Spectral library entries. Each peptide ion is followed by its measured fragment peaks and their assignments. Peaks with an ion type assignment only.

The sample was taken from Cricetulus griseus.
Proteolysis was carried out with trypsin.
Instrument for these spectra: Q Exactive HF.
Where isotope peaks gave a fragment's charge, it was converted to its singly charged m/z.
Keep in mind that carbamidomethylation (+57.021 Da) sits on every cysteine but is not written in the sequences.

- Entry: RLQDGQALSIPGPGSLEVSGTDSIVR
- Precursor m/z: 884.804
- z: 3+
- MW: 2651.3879
m/z | Int. | annotation
155.0812 | 23 | int(PG)
175.1188 | 35 | y1
309.1549 | 49 | int(PGPG)
396.1867 | 24 | int(PGPGS)
474.3029 | 112 | y4
513.2769 | 127 | b4
589.3262 | 21 | y5
690.3768 | 28 | y6
698.3574 | 66 | b6
737.3821 | 63 | y15++
747.3985 | 142 | y7
769.3949 | 167 | b7
834.4307 | 259 | y8
882.4780 | 56 | b8
933.4975 | 210 | y9
941.5148 | 28 | a9
951.4987 | 314 | b9-H2O
969.5092 | 237 | b9
1044.5311 | 33 | y10-H2O
1054.5992 | 421 | a10
1062.5411 | 190 | y10
1082.5939 | 549 | b10
1175.6274 | 89 | y11
1236.6698 | 65 | b12
1262.6615 | 27 | y12
1319.6725 | 36 | y13
1416.7299 | 219 | y14
1473.7534 | 56 | y15
1552.7972 | 69 | y16-H2O
1570.8046 | 999 | y16
$$$$
ID confidence: 0.99